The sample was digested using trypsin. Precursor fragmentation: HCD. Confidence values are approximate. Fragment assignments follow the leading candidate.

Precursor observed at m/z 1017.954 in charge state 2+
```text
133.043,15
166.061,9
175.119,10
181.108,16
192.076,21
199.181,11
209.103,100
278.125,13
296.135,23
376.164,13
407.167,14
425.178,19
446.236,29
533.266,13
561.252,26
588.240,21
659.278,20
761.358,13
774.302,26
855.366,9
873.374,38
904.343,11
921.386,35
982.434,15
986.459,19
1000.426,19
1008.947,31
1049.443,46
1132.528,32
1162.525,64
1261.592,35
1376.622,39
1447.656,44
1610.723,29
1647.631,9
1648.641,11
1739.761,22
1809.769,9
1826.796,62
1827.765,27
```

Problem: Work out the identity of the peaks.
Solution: 209.103: b2, 1162.525: y10, 1826.796: y16, 1049.443: y9, 1447.656: y13, 1376.622: y12, 873.374: b8, 1261.592: y11, 921.386: y8, 1008.947: prec-H2O²⁺, 1610.723: y14, 446.236: y4, 774.302: b7, 296.135: b3, 1739.761: y15, 588.240: b5, 659.278: b6, 986.459: b9, 425.178: b4, 181.108: a2, 982.434: y17²⁺, 133.043: imm. C(cam), 407.167: b4-H2O, 761.358: y7, 533.266: y5, 278.125: b3-H2O, 175.119: y1, 855.366: b8-H2O, 1809.769: y16-NH3

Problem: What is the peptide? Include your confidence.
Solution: AHSEYADVLQC[Carbamidomethyl]NNSPSSR
Confidence: 99%
Next best: none in contention